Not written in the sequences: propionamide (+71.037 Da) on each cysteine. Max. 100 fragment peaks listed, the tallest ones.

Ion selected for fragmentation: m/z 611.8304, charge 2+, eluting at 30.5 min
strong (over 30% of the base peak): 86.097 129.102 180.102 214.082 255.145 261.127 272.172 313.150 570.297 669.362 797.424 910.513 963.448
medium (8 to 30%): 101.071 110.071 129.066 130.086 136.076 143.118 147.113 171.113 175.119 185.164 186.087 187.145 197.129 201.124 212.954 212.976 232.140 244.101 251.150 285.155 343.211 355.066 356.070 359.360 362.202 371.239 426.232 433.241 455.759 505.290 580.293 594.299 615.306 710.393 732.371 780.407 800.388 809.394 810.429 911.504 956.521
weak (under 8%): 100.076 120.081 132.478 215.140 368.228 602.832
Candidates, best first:
#1 (fo)-GQVLQVHAGSAK (prob. 0.85)
#2 other (prob. 0.15)
Modifications: formylation on the N-terminus
Molecular formula: C52H87N17O17
Cleavages seen: 8 of 11
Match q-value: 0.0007
Observed mass: 1221.646 Da
Order not fixed by the main ion series: G1-Q2, G9-A11
Assignments: 214.082 [b2] | 313.150 [b3] | 86.097 [L/I immonium] | 129.102 [y1-H2O] | 910.513 [y9] | 669.362 [y7] | 797.424 [y8] | 570.297 [y6] | 285.155 [a3] | 147.113 [y1] | 426.232 [b4] | 186.087 [a2] | 362.202 [y4] | 455.759 [y9 2+] | 433.241 [y5] | 129.066 [int AG] | 780.407 [y8-NH3] | 101.071 [Q immonium] | 110.071 [H immonium] | 130.086 [y1-NH3] | 505.290 [y10 2+] | 201.124 [y2-NH3] | 602.832 [precursor-H2O 2+]

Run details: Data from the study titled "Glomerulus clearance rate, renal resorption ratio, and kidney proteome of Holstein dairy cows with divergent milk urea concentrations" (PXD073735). The sample is from Bos taurus. Sample conditions: strain: German Holstein; material: kidney cortex and medulla; medium: total mixed ration, 15% crude protein. Proteins were subjected to digestion with trypsin. Instrument | Q Exactive HF.